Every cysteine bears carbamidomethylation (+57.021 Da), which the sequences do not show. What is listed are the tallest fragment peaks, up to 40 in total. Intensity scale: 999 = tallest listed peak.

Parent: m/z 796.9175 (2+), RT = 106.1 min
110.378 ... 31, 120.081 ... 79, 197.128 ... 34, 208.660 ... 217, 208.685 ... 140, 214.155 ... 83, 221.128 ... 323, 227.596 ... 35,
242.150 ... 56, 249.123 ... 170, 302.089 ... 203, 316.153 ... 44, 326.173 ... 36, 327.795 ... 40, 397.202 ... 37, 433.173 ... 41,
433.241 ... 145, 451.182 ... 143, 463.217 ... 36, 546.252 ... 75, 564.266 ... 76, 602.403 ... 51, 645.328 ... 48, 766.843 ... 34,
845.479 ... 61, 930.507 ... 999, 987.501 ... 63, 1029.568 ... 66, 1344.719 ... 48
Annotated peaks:
ion	m/z
y(9)	930.51
a(2)	221.13
b(2)	249.12
y(5)	433.24
b(4)	451.18
F immonium	120.08
b(5)	564.27
b(5)-18	546.25
y(10)	1029.57
b(6)-18	645.33
y(13)	1344.72
int(SDL)	316.15
b(4)-18	433.17
int(FSDL)	463.22
int(VP)	197.13
Candidate: TFSDLVPTWISAGAK
Conf.: highly likely, 90%
Also possible: nothing close
Modifications: none
Chemical formula: C74H113N17O22
Precursor error: -2.6 ppm
Share of listed intensity explained: 68%
Source protein: S-methylmethionine:homocysteine methyltransferase (BSQ49_09280, A0A3Q8CAA5)
Protein positions: 270-284
Taxon: Liquorilactobacillus hordei
Order not fixed by the main ion series: T1-F2, S3-D4, P7-I10, S11-K15

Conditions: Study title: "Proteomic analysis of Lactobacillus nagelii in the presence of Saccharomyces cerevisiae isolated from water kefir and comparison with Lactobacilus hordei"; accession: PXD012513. The sample: organism: Liquorilactobacillus hordei; strain: TMW 1.1822; material: whole culture cells; treatment: none (single culture); time: 10 hour; medium: water kefir medium. Protease: trypsin. How were the spectra acquired? On Q Exactive HF, using HCD.